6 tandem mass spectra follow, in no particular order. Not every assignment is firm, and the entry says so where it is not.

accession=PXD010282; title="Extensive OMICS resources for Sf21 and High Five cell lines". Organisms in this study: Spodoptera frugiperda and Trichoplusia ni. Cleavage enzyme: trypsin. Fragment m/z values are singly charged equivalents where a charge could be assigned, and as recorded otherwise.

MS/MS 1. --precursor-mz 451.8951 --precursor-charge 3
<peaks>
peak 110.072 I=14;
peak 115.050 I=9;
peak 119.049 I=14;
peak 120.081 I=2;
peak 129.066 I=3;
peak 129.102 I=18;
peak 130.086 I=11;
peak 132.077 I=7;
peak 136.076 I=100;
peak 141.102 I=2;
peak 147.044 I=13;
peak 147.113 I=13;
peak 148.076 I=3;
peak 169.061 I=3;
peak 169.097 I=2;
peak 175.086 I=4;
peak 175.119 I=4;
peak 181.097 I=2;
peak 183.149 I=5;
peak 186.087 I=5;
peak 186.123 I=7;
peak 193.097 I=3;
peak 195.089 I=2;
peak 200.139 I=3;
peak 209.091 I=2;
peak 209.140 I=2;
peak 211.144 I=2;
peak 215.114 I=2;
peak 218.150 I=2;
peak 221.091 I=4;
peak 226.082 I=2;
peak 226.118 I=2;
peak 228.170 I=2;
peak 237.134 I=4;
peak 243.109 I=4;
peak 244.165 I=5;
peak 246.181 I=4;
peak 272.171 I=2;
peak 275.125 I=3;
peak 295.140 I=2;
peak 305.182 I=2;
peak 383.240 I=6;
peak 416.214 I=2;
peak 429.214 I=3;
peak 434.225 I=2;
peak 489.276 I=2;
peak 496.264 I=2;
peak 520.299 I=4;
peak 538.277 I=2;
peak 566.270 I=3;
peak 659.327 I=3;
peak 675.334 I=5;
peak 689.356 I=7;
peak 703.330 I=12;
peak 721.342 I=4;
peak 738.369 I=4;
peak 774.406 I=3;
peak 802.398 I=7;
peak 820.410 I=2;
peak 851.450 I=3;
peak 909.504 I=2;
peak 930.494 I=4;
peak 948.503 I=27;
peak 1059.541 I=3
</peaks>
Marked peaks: 147.113 (y1 +K) | 246.181 (y2 +V) | 383.240 (y3 +H) | 520.299 (y4 +H) | 738.369 (y5 +W[Dioxidation]) | 851.450 (y6 +L) | 948.503 (y7 +P) | 221.091 (b2 +YG) | 129.102 (y1-H2O) | 130.086 (y1-NH3) | 228.170 (y2-H2O) | 721.342 (y5-NH3) | 1059.541 (y8-NH3) | 193.097 (a2) | 115.050 (int GG) | 183.149 (int PL-CO) | 186.087 (int GQ) | 209.140 (int HV-CO) | 211.144 (int PL) | 226.118 (int QP) | 237.134 (int HV) | 243.109 (int GGQ) | 275.125 (int HH) | 429.214 (int PLW[Dioxidation]) | 566.270 (int PLW[Dioxidation]H) | 703.330 (int PLW[Dioxidation]HH) | 802.398 (int PLW[Dioxidation]HHV) | 110.072 (imm. H) | 136.076 (imm. Y)
Candidate peptides:
- YGGQPLW[Dioxidation]HHVK (strong)
Monoisotopic mass: 1352.6626 Da; Precursor neutral mass: 1352.663 Da; Order taken from the database: Y1-G2, G3-Q4

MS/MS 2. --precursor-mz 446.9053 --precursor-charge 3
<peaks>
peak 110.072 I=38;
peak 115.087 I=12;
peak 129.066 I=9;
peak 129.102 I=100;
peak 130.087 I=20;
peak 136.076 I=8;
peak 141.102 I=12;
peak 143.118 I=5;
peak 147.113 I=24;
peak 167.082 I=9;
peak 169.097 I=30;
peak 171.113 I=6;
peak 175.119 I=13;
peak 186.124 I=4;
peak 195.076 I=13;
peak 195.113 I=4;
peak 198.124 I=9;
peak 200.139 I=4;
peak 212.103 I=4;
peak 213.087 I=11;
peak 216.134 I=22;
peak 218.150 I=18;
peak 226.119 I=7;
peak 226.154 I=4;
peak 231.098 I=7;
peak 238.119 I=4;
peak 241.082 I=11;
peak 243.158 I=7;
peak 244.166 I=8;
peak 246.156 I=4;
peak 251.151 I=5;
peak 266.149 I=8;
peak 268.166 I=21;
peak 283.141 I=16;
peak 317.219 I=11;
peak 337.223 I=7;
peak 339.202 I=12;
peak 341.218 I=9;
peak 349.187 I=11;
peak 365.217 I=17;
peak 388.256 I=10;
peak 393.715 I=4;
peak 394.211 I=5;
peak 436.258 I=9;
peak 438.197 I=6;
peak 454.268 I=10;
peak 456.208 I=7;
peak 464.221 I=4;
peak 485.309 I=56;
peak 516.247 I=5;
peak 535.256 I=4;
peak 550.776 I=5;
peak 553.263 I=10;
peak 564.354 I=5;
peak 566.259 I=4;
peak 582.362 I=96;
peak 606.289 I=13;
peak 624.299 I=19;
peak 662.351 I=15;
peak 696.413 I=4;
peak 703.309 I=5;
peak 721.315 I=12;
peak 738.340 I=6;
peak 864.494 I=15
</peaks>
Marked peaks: 147.113 (y1 +K) | 218.150 (y2 +A) | 317.219 (y3 +V) | 388.256 (y4 +A) | 485.309 (y5 +P) | 243.158 (y5²⁺) | 582.362 (y6 +P) | 864.494 (y9 +PAN) | 129.102 (y1-H2O) | 130.087 (y1-NH3) | 200.139 (y2-H2O) | 241.082 (b2-H2O) | 456.208 (b4-H2O) | 553.263 (b5-H2O) | 624.299 (b6-H2O) | 738.340 (b7-H2O) | 231.098 (a2) | 266.149 (int PPA) | 268.166 (int PAV) | 283.141 (int PAN) | 339.202 (int PAVA) | 365.217 (int PPAV) | 436.258 (int PPAVA)
Candidate peptides:
- EESKPANPPAVAK with an M+1 precursor (strong)
Monoisotopic mass: 1336.6987 Da; Precursor neutral mass: 1337.694 Da (M+1 peak); Order taken from the database: E1-K4, P5-N7

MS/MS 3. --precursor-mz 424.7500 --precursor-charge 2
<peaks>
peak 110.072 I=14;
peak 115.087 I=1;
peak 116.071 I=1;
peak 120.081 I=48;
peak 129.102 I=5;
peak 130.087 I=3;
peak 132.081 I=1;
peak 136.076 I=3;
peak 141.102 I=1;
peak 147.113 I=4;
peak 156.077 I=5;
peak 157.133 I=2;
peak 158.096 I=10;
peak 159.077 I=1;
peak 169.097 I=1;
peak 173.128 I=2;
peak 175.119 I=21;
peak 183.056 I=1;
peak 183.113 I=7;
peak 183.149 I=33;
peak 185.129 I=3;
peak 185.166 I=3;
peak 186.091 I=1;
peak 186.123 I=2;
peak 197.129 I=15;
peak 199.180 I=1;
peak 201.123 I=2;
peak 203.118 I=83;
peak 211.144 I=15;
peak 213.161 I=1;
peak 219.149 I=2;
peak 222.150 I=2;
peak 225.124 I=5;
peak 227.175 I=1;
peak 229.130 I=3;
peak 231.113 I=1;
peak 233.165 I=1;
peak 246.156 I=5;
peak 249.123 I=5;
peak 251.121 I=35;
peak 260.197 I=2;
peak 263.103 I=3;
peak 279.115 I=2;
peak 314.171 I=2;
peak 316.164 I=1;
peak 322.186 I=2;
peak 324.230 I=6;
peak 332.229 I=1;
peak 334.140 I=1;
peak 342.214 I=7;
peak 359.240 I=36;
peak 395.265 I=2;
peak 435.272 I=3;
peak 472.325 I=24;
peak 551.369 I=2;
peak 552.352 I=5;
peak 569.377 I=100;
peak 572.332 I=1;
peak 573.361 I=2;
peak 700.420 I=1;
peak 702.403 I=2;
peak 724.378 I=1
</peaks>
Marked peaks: 175.119 (y1 +R) | 246.156 (y2 +A) | 359.240 (y3 +L) | 472.325 (y4 +I) | 569.377 (y5 +P) | 700.420 (y6 +M) | 279.115 (b2 +FM) | 229.130 (y2-NH3) | 342.214 (y3-NH3) | 552.352 (y5-NH3) | 251.121 (a2) | 157.133 (int LA-CO) | 183.149 (int PI-CO) | 185.129 (int LA) | 199.180 (int IL-CO) | 211.144 (int PI) | 227.175 (int IL) | 324.230 (int PIL) | 395.265 (int PILA) | 120.081 (imm. F)
Candidate peptides:
- FMPILAR with an M+1 precursor (very strong)
Monoisotopic mass: 846.4786 Da; Precursor neutral mass: 847.485 Da (M+1 peak); Order taken from the database: none

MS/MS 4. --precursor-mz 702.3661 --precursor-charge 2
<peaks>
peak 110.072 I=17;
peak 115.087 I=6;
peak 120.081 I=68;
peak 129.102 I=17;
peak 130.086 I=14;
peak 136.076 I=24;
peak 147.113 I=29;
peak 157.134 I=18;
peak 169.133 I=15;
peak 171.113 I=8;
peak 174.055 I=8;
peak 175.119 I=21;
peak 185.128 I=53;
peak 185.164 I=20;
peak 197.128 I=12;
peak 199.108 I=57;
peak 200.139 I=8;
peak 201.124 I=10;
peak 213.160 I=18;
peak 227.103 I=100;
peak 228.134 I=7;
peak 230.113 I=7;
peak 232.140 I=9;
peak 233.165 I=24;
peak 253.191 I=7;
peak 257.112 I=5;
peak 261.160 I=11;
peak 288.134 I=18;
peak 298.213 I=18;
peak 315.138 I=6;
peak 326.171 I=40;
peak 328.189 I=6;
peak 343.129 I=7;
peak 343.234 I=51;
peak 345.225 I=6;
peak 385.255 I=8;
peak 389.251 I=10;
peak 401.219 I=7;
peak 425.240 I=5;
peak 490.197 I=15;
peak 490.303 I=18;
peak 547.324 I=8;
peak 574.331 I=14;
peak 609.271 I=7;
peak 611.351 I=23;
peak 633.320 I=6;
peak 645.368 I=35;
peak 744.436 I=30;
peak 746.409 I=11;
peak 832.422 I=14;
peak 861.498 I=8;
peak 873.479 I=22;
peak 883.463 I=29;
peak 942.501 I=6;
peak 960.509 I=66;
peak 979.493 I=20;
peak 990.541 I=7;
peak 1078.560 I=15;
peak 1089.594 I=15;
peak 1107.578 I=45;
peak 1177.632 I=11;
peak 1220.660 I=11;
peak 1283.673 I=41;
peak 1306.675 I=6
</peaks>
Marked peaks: no ion series assigned
Candidate peptides: unknown
Precursor neutral mass: 1402.718 Da

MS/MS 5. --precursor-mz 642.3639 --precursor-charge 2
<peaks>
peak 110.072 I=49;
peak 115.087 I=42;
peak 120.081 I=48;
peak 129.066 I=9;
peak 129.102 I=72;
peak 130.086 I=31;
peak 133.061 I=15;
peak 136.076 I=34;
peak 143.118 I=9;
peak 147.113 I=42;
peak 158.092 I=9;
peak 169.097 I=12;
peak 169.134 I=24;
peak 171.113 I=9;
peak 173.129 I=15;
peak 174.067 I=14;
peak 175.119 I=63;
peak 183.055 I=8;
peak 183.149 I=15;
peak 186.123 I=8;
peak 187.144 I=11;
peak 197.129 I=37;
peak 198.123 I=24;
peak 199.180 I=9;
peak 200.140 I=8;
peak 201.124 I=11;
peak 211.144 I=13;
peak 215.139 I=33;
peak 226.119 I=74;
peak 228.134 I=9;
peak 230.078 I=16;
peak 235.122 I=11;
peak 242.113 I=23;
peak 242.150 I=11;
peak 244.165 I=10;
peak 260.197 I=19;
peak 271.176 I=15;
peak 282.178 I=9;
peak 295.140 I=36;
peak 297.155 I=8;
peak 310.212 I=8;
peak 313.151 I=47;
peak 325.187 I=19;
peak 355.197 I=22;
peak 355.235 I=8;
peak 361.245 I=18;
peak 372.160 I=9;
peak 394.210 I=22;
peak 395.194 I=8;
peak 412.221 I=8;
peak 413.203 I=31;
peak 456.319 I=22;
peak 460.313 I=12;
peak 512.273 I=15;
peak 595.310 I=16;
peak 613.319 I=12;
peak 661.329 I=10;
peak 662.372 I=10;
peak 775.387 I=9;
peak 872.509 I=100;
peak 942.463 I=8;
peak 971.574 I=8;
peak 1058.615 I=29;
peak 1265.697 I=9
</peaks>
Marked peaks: 147.113 (y1 +K) | 260.197 (y2 +L) | 361.245 (y3 +T) | 460.313 (y4 +V) | 662.372 (y6 +SD) | 872.509 (y8 +PL) | 971.574 (y9 +V) | 1058.615 (y10 +S) | 226.119 (b2 +PQ) | 313.151 (b3 +S) | 412.221 (b4 +V) | 129.102 (y1-H2O) | 130.086 (y1-NH3) | 295.140 (b3-H2O) | 394.210 (b4-H2O) | 395.194 (b4-NH3) | 198.123 (a2) | 310.212 (int VPL) | 413.203 (int PLSD) | 512.273 (int PLSDV) | 613.319 (int PLSDVT)
Candidate peptides:
- PQSVPLSDVTLK (very strong)
Monoisotopic mass: 1282.7133 Da; Precursor neutral mass: 1282.713 Da; Order taken from the database: P1-Q2, P5-L6, S7-D8

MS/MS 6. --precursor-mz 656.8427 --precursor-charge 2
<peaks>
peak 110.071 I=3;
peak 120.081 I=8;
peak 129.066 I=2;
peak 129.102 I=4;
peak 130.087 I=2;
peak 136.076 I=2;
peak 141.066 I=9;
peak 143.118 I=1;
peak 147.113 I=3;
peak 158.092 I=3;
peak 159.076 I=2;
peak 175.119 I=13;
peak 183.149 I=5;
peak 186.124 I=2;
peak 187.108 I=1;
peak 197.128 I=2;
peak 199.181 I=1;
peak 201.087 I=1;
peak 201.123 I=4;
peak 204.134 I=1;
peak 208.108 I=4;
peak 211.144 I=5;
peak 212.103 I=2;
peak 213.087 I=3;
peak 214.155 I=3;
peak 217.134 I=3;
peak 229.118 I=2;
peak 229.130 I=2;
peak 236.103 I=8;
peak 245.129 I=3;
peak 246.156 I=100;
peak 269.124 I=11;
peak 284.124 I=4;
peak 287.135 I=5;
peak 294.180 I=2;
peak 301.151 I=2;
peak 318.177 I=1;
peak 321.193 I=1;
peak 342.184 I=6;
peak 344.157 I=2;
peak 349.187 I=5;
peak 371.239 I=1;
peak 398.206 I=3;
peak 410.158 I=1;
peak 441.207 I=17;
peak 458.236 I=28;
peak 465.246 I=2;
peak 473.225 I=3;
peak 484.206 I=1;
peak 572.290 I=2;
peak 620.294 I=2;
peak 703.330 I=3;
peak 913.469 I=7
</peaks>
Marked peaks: 147.113 (y1 +K) | 294.180 (y2 +F) | 572.290 (y4 +MF) | 703.330 (y5 +M) | 913.469 (y7 +PI) | 159.076 (b2 +GT) | 287.135 (b3 +Q) | 129.102 (y1-H2O) | 130.087 (y1-NH3) | 141.066 (b2-H2O) | 269.124 (b3-H2O) | 120.081 (imm. F)
Candidate peptides:
- GTQIPIMMFFK (very strong)
Monoisotopic mass: 1311.6719 Da; Precursor neutral mass: 1311.671 Da; Termini: one end was not made by the enzyme; Order taken from the database: G1-T2, P5-I6, M8-F9